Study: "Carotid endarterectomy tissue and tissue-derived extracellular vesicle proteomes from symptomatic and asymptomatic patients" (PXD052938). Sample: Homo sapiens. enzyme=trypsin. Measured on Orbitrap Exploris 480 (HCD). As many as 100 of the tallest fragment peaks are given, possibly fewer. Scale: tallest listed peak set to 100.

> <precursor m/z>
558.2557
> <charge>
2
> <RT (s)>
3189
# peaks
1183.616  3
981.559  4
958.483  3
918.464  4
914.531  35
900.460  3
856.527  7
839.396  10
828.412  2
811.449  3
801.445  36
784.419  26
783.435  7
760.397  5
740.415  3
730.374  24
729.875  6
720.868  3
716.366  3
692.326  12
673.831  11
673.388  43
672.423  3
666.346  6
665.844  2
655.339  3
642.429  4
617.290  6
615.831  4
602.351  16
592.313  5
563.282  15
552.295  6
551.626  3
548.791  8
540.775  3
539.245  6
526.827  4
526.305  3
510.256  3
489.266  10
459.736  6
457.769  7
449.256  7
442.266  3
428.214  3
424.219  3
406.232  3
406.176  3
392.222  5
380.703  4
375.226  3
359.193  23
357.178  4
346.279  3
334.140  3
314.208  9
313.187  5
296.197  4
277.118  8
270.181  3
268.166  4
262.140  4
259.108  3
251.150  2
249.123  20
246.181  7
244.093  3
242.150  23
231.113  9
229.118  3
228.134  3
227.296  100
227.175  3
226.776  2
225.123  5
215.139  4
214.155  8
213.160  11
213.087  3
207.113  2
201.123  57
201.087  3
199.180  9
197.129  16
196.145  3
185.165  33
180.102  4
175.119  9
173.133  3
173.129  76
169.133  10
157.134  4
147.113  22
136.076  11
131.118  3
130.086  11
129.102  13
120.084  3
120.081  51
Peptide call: EFFEGFPDK
Reliability: high
Modifications: none
Chemical formula: C54H70N10O16
Theoretical neutral mass: 1114.4971 Da
Explained intensity: 19%
Bonds covered: 6 of 8
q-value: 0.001
Protein: Protein S100-A4 (S100A4, P26447)
Species: Homo sapiens
Observed mass: 1114.497 Da
Stretches of unproven order: E1-F2, G5-F6
Labelled peaks:
Imm-F	120.081
y1-H2O	129.102
y1-NH3	130.086
y1	147.113
a2	249.123
b2-H2O	259.108
y2	262.140
b2	277.118
y3	359.193
b3-H2O	406.176
y5	563.282
y6	692.326
y7	839.396